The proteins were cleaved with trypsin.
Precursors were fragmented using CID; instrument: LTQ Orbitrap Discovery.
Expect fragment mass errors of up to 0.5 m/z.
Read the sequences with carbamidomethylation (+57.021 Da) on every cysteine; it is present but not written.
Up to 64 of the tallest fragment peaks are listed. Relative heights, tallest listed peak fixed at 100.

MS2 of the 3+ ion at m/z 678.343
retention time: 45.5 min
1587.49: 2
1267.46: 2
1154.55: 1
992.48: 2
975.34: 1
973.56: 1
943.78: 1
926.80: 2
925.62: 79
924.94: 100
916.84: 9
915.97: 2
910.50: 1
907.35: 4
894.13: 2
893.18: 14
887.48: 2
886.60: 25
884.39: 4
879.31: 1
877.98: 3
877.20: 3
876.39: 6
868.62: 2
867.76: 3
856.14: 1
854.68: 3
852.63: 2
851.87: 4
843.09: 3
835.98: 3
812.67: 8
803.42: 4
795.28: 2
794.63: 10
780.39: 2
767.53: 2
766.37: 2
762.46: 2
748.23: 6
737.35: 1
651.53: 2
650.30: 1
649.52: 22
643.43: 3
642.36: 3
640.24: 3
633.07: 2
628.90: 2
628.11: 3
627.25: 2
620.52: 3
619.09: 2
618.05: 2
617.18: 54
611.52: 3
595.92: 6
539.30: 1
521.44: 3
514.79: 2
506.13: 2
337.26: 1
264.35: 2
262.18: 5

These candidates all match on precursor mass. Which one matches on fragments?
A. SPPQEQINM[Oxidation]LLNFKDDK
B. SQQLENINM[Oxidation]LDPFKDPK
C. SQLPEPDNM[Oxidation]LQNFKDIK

A, sequence SPPQEQINM[Oxidation]LLNFKDDK.

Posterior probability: 0.99
Annotation:
262.18,y2
617.18,y15 3+
627.25,y10 2+
649.52,y16 3+
762.46,b7-H2O
803.42,y13-H2O 2+
812.67,y13 2+
886.60,b15 2+
915.97,y15-H2O 2+
916.84,y15-NH3 2+
924.94,y15 2+
1154.55,b10